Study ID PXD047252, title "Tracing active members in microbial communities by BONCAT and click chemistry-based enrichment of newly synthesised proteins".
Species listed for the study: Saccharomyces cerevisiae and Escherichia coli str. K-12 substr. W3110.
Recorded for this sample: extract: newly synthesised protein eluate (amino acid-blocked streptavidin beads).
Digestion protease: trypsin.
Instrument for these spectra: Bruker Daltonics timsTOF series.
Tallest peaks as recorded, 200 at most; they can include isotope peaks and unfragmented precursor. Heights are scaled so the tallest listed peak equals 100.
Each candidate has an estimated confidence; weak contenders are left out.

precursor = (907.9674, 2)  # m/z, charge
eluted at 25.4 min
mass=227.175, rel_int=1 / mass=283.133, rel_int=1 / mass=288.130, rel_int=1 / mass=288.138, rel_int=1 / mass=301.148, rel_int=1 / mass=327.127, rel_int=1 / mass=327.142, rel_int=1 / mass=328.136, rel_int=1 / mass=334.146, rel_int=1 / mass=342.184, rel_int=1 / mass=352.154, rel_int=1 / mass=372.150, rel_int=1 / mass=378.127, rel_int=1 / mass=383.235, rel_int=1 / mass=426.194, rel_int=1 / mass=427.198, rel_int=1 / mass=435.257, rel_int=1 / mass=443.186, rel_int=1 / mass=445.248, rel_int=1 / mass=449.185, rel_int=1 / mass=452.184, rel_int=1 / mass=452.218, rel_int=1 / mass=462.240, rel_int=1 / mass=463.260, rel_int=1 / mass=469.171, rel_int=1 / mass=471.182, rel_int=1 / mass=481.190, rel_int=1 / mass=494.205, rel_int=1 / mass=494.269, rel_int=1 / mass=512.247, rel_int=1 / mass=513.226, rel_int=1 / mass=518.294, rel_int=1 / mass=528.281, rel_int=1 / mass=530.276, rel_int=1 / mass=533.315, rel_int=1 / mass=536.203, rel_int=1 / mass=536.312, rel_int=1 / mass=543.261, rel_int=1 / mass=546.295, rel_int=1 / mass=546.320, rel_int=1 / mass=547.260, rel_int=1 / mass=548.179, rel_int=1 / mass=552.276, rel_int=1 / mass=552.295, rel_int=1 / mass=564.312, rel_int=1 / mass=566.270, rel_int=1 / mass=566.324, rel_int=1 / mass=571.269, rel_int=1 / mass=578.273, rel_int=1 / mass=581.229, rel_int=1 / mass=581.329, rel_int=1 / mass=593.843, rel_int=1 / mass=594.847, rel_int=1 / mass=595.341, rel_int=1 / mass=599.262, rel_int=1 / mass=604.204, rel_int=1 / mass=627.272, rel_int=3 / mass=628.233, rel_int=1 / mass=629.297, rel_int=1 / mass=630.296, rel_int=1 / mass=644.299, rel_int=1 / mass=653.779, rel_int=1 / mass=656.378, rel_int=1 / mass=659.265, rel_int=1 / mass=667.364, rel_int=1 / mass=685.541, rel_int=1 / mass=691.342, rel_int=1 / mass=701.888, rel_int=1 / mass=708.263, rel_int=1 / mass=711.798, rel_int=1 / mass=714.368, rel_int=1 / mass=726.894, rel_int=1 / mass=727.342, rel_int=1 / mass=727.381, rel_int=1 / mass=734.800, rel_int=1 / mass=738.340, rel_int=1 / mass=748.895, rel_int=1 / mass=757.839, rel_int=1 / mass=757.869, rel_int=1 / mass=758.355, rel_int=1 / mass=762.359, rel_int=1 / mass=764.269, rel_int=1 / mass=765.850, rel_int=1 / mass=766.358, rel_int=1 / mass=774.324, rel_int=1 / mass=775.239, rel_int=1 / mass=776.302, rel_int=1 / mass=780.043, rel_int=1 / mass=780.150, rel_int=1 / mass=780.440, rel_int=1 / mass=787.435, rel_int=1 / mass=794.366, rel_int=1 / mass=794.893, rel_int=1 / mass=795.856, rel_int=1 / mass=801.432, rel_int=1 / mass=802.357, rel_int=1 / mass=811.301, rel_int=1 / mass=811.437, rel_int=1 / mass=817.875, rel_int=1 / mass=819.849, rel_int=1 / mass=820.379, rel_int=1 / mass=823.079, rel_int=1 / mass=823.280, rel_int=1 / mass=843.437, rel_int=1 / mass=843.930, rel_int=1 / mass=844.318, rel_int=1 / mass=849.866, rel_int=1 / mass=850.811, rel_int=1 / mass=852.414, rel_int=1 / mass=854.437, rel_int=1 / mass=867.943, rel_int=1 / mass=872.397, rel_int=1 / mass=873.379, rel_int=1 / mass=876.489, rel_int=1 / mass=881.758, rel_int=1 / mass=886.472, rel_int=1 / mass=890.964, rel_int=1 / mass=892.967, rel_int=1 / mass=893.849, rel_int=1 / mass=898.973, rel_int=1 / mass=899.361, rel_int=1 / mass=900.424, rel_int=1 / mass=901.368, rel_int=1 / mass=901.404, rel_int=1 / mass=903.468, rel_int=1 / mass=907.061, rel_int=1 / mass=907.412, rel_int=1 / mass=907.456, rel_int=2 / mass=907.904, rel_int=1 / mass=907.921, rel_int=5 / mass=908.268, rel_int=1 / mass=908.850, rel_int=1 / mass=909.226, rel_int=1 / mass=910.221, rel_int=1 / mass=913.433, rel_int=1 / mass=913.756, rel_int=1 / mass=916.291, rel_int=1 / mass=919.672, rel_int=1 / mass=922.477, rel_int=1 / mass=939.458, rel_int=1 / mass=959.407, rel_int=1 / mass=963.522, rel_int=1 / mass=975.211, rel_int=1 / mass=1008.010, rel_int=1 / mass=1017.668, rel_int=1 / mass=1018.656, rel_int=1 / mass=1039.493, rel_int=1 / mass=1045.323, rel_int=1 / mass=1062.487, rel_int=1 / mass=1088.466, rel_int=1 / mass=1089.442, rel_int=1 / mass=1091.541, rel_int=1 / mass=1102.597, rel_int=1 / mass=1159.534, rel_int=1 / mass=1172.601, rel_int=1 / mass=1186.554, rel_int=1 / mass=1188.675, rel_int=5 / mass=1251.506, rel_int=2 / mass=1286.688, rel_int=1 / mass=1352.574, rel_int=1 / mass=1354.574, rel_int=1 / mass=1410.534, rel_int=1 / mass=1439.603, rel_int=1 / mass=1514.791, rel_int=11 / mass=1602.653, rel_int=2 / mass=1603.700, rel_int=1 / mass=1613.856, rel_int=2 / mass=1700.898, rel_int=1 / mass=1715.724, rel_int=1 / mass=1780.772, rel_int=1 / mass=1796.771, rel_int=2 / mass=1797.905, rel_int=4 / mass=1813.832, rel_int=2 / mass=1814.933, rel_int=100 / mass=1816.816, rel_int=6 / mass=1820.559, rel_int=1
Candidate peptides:
1) NSVPNDPKSPFVTSGIR	fairly high
Precursor error: -6.6 ppm
Cleavages seen: 7 of 16
What each peak is: y8 at 876.489 | y9 at 963.522 | y11 at 1188.675 | y14 at 1514.791 | y15 at 1613.856 | y16 at 1700.898 | b3 at 301.148 | b5 at 512.247 | b6 at 627.272 | b8 at 852.414 | b9 at 939.458 | y14-H2O++ at 748.895 | b14-NH3++ at 727.342 | p-H2O++ at 898.973 | p at 1814.933
Looks chimeric with: VIYSTYESNETM(ox)YAK (2+), giving y5 at 629.297 | y8 at 959.407 | y12 at 1439.603 | y13 at 1602.653